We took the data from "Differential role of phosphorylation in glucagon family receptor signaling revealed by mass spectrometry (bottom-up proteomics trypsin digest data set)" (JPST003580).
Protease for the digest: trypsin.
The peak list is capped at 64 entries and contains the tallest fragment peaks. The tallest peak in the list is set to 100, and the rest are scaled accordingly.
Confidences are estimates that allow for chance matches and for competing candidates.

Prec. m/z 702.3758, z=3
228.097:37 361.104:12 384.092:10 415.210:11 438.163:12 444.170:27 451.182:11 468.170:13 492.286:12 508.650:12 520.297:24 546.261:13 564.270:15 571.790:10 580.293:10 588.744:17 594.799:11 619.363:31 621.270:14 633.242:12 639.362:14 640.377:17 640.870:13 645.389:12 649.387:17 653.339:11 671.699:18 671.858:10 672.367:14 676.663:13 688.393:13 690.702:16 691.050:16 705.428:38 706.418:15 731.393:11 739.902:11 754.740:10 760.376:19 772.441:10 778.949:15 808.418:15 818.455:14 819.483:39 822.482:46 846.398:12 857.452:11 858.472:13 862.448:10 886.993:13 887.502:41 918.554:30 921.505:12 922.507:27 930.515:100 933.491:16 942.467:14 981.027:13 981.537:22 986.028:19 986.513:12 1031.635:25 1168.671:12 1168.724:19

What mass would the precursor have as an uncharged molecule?
The expression (m/z − 1.00728) × 3 evaluates to 2104.106 Da.

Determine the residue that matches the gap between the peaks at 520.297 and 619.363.
Difference 99.066, in line with valine (V) (residue mass 99.068).

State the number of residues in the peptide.
Peptide length = 18 residues.

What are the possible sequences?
{"(cam)-STSESFIQHIVSLVHHVK": 0.90}

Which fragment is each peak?
520.297 -> y4 | 619.363 -> y5 | 819.483 -> y7 | 918.554 -> y8 | 1031.635 -> y9 | 705.428 -> y12++ | 778.949 -> y13++ | 822.482 -> y14++ | 886.993 -> y15++ | 930.515 -> y16++ | 981.027 -> y17++ | 640.377 -> y11-NH3++ | 921.505 -> y16-H2O++ | 228.097 -> b2-H2O | 444.170 -> b4-H2O | 451.182 -> internal SESF | 981.537 -> y17++ isotope

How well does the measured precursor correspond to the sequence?
Theoretical m/z 702.3761; mass error -0.5 ppm.